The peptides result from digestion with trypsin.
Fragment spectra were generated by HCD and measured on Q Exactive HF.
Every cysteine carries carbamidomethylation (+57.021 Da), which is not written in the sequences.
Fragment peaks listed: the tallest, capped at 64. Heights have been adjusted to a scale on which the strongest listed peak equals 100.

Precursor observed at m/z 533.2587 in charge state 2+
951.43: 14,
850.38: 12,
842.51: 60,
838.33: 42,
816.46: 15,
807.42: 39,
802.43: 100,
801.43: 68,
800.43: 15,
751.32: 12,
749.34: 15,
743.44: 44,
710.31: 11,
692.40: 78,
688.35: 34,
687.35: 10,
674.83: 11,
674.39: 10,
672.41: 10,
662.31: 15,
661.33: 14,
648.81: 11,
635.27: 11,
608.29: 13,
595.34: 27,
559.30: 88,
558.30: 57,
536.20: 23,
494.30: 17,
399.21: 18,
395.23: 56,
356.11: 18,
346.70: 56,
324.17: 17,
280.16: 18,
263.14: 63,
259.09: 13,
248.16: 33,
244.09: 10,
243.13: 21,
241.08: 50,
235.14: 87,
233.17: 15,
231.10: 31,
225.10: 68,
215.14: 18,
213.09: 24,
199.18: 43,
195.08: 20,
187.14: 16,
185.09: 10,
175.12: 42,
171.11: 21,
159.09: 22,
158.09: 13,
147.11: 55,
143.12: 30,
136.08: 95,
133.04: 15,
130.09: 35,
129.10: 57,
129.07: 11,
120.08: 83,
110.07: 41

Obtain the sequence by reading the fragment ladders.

The precursor ion at m/z 533.2587 carries charge 2+, so its neutral mass is 1064.503 Da.

y series (read from the C-terminus; start 19.018, water plus a proton):
y1 147.11: +128.09 = K
y2 248.16: +101.05 = T
y3 395.23: +147.07 = F
y4 494.30: +99.07 = V
y5 595.34: +101.04 = T
y6 692.40: +97.06 = P
y7 807.42: +115.02 = D
From the last y ion up to MH+: 258.09 = a mass that would fit E + E

The steps fix <258.09>DPTVFTK, where a mass stands for residues that they leave open.

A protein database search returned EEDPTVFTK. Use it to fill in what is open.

Gap 258.09 -> EE (258.085)
Its calculated mass is 1064.503 Da, and the precursor gives 1064.503.

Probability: 99%
Matched peaks:
147.11	y1+ +K
248.16	y2+ +T
395.23	y3+ +F
494.30	y4+ +V
595.34	y5+ +T
692.40	y6+ +P
346.70	y6++
807.42	y7+ +D
259.09	b2+ +EE
129.10	y1-H2O+
130.09	y1-NH3+
674.39	y6-H2O+
241.08	b2-H2O+
356.11	b3-H2O+
231.10	a2+
120.08	imm. F